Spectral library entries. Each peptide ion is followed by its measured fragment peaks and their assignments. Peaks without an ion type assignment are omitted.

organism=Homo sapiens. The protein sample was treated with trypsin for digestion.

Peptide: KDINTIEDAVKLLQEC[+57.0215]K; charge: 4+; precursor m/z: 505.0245
244.128, 27 <b2>
289.134, 37 <y2-H2O>
307.143, 32 <y2>
316.116, 59 <EDA internal>
339.205, 95 <b3-H2O>
340.185, 43 <b3-NH3>
357.217, 52 <b3>
418.139, 34 <QEC[+57.0215] internal>
418.177, 100 <y3-H2O>
436.189, 41 <y3>
454.228, 73 <b4-NH3>
544.314, 27 <a5>
546.238, 54 <y4-H2O>
547.220, 74 <y4-NH3>
554.298, 64 <y14³⁺>
555.279, 56 <b5-NH3>
564.239, 22 <y4>
572.306, 68 <b5>
677.331, 46 <y5>
790.424, 34 <y6>
Probability correct: 0.99